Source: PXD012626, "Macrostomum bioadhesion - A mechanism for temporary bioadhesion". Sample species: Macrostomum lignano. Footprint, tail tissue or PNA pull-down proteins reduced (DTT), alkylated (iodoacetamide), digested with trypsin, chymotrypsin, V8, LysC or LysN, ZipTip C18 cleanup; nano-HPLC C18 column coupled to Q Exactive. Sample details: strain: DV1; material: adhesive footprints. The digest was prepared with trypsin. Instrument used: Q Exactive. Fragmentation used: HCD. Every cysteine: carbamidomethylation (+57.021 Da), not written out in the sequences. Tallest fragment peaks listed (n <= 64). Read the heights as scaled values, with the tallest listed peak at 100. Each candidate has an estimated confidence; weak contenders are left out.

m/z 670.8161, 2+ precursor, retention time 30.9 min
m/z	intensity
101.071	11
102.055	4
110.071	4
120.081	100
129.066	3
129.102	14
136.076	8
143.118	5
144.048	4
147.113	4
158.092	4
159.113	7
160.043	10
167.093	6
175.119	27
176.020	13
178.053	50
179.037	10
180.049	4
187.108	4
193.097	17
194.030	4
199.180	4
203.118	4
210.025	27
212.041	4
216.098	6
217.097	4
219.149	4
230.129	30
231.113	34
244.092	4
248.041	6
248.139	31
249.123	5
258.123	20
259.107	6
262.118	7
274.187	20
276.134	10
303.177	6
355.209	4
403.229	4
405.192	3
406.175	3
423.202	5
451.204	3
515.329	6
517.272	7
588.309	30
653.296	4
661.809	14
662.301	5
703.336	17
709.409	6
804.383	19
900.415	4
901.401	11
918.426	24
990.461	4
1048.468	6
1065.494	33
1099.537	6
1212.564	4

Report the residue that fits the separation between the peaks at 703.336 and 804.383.
The peaks are 101.047 apart, matching threonine (T) with residue mass 101.048.

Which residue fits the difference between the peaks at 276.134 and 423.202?
Measured gap 147.068 versus residue mass 147.068: a match to phenylalanine (F).

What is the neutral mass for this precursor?
1339.618 Da, from (m/z − 1.00728) × 2.

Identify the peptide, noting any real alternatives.
QFFNTDANEVR, 0.99

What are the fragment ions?
175.12 → y1
274.19 → y2
403.23 → y3
517.27 → y4
588.31 → y5
703.34 → y6
804.38 → y7
918.43 → y8
1065.49 → y9
1212.56 → y10
276.13 → b2
423.20 → b3
158.09 → y1-NH3
900.42 → y8-H2O
901.40 → y8-NH3
451.20 → y8-NH3 2+
1048.47 → y9-NH3
258.12 → b2-H2O
259.11 → b2-NH3
405.19 → b3-H2O
406.18 → b3-NH3
101.07 → a1
248.14 → a2
661.81 → precursor-H2O 2+
662.30 → precursor-NH3 2+
216.10 → internal-NT
244.09 → internal-NE
262.12 → internal-FN
102.06 → imm E
120.08 → imm F

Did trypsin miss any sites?
No, none.